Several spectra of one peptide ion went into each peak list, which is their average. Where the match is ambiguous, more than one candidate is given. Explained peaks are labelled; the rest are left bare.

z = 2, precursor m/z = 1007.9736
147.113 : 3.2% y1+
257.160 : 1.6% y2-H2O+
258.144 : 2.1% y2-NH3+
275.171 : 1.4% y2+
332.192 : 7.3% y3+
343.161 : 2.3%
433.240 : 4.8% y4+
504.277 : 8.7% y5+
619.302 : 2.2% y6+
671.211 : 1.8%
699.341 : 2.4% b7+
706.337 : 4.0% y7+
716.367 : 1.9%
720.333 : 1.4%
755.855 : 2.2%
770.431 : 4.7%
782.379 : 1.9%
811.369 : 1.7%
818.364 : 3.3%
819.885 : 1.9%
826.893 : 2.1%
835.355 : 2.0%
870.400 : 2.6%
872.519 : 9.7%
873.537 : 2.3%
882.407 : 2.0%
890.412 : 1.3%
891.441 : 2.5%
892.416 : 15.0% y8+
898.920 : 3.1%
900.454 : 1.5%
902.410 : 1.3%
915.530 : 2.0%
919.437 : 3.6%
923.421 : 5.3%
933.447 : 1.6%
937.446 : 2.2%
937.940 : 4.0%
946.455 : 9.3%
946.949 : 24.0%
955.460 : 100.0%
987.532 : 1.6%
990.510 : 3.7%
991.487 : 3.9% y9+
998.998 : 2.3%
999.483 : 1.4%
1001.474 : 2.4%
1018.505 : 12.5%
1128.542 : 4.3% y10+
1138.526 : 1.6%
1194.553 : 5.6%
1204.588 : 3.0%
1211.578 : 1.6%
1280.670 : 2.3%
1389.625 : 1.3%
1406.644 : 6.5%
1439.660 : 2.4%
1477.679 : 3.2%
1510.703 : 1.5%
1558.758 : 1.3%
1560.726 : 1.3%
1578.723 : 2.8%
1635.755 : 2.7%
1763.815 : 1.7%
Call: LGTQANNM[Carbamidomethyl]HVWSDATGQK
Estimated confidence: 0.55
Other contenders: [Carbamidomethyl]-LGTQANNMHVWSDATGQK (0.40)
The fragments leave the site open.
Protein: Inner membrane lipoprotein DcrB (dcrB, P0AEE1)
Residues: 65-82

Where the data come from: Sampled organism(s): Escherichia coli. How were the ions fragmented? By HCD.